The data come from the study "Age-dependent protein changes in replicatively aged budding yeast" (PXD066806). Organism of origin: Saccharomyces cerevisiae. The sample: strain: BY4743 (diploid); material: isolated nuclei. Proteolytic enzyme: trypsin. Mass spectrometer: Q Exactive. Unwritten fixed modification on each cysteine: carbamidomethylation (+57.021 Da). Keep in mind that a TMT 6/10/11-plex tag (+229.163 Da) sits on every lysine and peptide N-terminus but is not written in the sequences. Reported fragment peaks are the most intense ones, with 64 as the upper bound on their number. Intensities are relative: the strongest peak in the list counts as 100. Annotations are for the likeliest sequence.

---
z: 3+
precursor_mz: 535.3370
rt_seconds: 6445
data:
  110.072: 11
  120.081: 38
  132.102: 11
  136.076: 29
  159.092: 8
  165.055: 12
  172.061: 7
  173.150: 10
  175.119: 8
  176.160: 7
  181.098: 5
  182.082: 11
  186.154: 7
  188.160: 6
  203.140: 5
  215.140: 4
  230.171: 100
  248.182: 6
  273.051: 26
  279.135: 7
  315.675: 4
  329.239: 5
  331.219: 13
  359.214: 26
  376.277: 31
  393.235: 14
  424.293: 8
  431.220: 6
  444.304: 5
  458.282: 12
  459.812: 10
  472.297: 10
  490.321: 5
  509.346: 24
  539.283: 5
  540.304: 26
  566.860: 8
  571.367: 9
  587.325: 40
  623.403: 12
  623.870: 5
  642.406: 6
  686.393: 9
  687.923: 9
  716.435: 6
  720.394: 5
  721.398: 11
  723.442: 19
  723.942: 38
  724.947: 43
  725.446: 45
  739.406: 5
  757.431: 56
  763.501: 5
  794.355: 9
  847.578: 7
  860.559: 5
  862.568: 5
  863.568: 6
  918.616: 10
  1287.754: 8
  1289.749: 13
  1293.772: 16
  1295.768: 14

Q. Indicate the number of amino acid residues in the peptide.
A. It has 9 residues.

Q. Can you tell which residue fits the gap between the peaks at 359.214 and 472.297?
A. Spacing 113.083 -> leucine or isoleucine (L/I), residue mass 113.084.

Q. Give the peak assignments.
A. y1 +K at 376.277, y4 +GGK at 847.578, y4++ at 424.293, y5 +A at 918.616, y5++ at 459.812, y6++ +V at 509.346, y7++ +D at 566.860, y8++ +I at 623.403, b1 +E at 359.214, b2 +I at 472.297, b3 +D at 587.325, b4 +V at 686.393, b5 +A at 757.431, a1 at 331.219, a2 at 444.304, whole tag at 230.171

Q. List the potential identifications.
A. EIDVAGGKK
Certainty: 0.99
Runners-up: -

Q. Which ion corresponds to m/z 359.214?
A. For m/z 359.214, the assignment is b1: the first residue (E), charge 1+.